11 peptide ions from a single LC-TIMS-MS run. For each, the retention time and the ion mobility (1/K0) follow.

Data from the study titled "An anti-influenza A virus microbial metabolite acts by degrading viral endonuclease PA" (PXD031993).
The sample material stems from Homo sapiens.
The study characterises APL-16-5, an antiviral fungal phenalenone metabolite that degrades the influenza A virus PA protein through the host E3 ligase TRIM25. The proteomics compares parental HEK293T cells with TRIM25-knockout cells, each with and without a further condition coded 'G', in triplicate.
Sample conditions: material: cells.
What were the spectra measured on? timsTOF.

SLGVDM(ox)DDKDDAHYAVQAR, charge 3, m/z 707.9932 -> 1/K0 0.962, RT 21.0 min
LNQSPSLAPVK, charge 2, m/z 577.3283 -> 1/K0 0.905, RT 24.3 min
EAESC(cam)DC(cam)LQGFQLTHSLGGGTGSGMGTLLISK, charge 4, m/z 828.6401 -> 1/K0 1.074, RT 70.3 min
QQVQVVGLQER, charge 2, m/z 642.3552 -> 1/K0 0.935, RT 28.7 min
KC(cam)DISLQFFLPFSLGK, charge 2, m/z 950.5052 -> 1/K0 1.171, RT 85.1 min
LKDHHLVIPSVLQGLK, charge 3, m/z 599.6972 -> 1/K0 0.855, RT 48.9 min
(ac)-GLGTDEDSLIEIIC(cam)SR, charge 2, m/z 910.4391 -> 1/K0 1.115, RT 51.1 min
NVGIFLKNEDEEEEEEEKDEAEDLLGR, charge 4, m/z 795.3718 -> 1/K0 1.010, RT 58.6 min
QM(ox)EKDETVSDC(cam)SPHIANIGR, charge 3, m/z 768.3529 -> 1/K0 1.000, RT 21.9 min
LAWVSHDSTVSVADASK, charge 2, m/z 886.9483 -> 1/K0 1.151, RT 35.3 min
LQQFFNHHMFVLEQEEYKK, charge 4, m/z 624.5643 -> 1/K0 0.887, RT 45.9 min